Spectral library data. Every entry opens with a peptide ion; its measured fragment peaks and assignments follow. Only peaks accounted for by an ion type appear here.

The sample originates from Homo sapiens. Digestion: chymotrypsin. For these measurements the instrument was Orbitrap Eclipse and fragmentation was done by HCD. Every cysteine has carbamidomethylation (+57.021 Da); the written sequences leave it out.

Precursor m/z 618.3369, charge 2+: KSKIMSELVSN
(133.060, 53) (y1)
(185.164, 5) (int(LV-CO))
(187.108, 9) (int(VS))
(202.082, 7) (y2-H2O)
(203.066, 57) (y2-NH3)
(213.160, 4) (int(LV))
(216.134, 4) (b2)
(217.082, 9) (int(SE))
(220.093, 100) (y2)
(243.134, 3) (int(EL))
(319.160, 5) (y3)
(329.218, 4) (int(SKI))
(330.167, 16) (int(SEL))
(344.231, 7) (b3)
(348.124, 6) (int(MSE))
(402.720, 9) (b7 2+)
(429.235, 4) (int(SELV))
(439.303, 9) (b4-H2O)
(450.254, 4) (b8-H2O 2+)
(457.315, 8) (b4)
(459.261, 11) (b8 2+)
(461.210, 7) (int(IMSE))
(588.357, 14) (b5)
(609.831, 3) (prec-NH3 2+)
(675.389, 9) (b6)
(776.437, 4) (a7)
(804.432, 26) (b7)
(899.507, 8) (b8-H2O)
(917.518, 69) (b8)
(988.594, 11) (a9)
(998.584, 9) (b9-H2O)
(1016.586, 64) (b9)
(1103.620, 9) (b10)
Conf.: 99%

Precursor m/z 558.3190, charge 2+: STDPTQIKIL
(132.101, 26) (y1)
(161.092, 55) (a2)
(171.076, 100) (b2-H2O)
(189.087, 52) (b2)
(227.175, 16) (y2-H2O)
(245.186, 30) (y2)
(286.103, 65) (b3-H2O)
(304.114, 21) (b3)
(309.156, 26) (int(PTQ-H2O))
(327.167, 48) (int(PTQ))
(373.281, 50) (y3)
(406.766, 47) (y7 2+)
(440.251, 51) (int(PTQI))
(442.194, 31) (int(DPTQ))
(486.364, 24) (y4)
(568.346, 52) (int(PTQIK))
(614.424, 15) (y5)
(681.430, 56) (int(PTQIKI))
(715.472, 23) (y6)
(743.357, 42) (b7)
(812.525, 82) (y7)
(927.550, 44) (y8)
Conf.: 99%

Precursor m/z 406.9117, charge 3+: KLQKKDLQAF
(120.080, 100) (imm(F))
(166.086, 66) (y1)
(224.176, 3) (b2-H2O)
(237.124, 8) (y2)
(242.186, 4) (b2)
(353.219, 4) (b3-NH3)
(370.245, 5) (b3)
(427.773, 4) (b7 2+)
(491.806, 3) (b8 2+)
Conf.: 99%

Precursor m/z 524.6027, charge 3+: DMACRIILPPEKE
(219.079, 35) (a2)
(227.102, 6) (int(PE))
(247.074, 13) (b2)
(258.144, 9) (y2-H2O)
(276.155, 19) (y2)
(300.155, 14) (y5 2+)
(317.626, 4) (b5 2+)
(324.156, 7) (int(PPE))
(355.197, 7) (int(PEK))
(388.177, 5) (int(ACR))
(405.201, 4) (y3)
(452.250, 22) (int(PPEK))
(461.268, 4) (y8-NH3 2+)
(502.251, 35) (y4)
(599.303, 100) (y5)
(634.242, 21) (b5)
(663.365, 9) (y11 2+)
(712.386, 8) (y6)
(719.333, 9) (a6)
(747.327, 32) (b6)
(832.419, 12) (a7)
(860.412, 32) (b7)
(945.500, 7) (a8)
(973.492, 12) (b8)
Conf.: 99%